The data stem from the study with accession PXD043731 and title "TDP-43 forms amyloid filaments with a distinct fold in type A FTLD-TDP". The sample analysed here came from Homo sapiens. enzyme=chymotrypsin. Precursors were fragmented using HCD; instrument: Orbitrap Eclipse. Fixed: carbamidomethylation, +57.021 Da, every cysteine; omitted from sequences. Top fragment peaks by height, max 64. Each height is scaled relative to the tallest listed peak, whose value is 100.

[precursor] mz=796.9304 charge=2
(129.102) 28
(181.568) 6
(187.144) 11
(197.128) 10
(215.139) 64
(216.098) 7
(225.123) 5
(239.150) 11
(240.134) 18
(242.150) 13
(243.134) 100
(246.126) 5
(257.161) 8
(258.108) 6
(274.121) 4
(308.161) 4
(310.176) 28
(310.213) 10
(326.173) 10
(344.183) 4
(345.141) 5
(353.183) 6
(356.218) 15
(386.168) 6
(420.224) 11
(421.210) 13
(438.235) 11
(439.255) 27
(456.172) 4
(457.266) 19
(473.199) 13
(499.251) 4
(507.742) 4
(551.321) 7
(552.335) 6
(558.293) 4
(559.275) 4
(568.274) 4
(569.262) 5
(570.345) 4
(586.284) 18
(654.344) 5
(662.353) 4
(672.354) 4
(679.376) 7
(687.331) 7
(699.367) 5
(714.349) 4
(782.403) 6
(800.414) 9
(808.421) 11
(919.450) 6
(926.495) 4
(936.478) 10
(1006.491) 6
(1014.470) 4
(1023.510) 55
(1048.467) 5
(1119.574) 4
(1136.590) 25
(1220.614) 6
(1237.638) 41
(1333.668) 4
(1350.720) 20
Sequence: LEITLSQEQIQKY, 99%
PTMs: none; Precursor mass error: +0.3 ppm; Backbone bonds with an ion: 10 of 12; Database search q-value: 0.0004; Protein match: Reticulon-1 (RTN1, Q16799); Termini: one end was not made by the enzyme; Order taken from the database: L1-E2, K12-Y13
Ion assignments: {"310.176": "y_2 +KY", "438.235": "y_3 +Q", "551.321": "y_4 +I", "679.376": "y_5 +Q", "808.421": "y_6 +E", "936.478": "y_7 +Q", "1023.510": "y_8 +S", "1136.590": "y_9 +L", "1237.638": "y_10 +T", "1350.720": "y_11 +I", "243.134": "b_2 +LE", "356.218": "b_3 +I", "457.266": "b_4 +T", "570.345": "b_5 +L", "420.224": "y_3-H2O", "421.210": "y_3-NH3", "662.353": "y_5-NH3", "919.450": "y_7-NH3", "1006.491": "y_8-NH3", "1119.574": "y_9-NH3", "1220.614": "y_10-NH3", "225.123": "b_2-H2O", "439.255": "b_4-H2O", "552.335": "b_5-H2O", "215.139": "a_2", "216.098": "internal SQ", "242.150": "internal QI", "257.161": "internal QK", "258.108": "internal QE", "326.173": "internal EIT-H2O", "344.183": "internal EIT", "345.141": "internal SQE", "386.168": "internal QEQ", "473.199": "internal SQEQ", "499.251": "internal QEQI"}